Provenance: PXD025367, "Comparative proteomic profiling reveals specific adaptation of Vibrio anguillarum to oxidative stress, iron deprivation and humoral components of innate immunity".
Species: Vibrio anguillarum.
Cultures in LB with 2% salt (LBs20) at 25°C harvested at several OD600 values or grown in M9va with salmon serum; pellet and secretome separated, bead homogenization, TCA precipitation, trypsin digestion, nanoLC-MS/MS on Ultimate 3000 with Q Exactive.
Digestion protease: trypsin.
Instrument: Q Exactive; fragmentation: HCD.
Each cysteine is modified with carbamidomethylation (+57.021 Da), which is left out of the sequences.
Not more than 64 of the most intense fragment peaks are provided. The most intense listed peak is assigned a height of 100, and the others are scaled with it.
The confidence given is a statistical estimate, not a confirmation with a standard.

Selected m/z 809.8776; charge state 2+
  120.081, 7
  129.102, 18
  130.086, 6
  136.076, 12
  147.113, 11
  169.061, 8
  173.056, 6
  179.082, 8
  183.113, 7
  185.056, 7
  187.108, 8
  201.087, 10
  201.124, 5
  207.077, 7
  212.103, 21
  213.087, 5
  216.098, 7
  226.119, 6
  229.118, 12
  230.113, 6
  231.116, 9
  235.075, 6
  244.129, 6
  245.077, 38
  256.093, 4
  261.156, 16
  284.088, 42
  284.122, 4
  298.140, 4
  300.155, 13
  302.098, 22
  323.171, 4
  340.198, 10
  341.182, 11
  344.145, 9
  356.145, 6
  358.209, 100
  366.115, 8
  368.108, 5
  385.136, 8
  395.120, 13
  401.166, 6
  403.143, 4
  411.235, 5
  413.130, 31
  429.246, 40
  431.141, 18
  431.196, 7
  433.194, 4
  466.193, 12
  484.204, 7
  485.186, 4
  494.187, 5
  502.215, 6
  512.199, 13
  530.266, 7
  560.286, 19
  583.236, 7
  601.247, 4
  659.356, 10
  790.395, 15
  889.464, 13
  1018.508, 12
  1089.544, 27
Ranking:
1. EGDEVAEVMVMAPNK, secure, 99%
Mods: none
Elemental formula: C67H111N17O25S2
Calculated mass: 1617.7378 Da
Intensity explained: 77%
Cleavages seen: 12 of 14
Measured neutral mass: 1617.741 Da
Explained peaks:
ion	m/z
y1	147.11
y2	261.16
y3	358.21
y4	429.25
y5	560.29
y6	659.36
y7	790.40
y8	889.46
y9	1018.51
y10	1089.54
b3	302.10
b4	431.14
b6	601.25
y1-H2O	129.10
y1-NH3	130.09
y2-NH3	244.13
y3-H2O	340.20
y3-NH3	341.18
y4-H2O	411.24
b2-H2O	169.06
b3-H2O	284.09
b4-H2O	413.13
b5-H2O	512.20
b6-H2O	583.24
a4	403.14
internal GD	173.06
internal AE	201.09
internal EV-CO	201.12
internal PN	212.10
internal EV	229.12
internal VM	231.12
internal DE	245.08
internal EVA	300.16
internal DEV	344.15
internal GDEV	401.17
internal AEVM	431.20
internal MVMA	433.19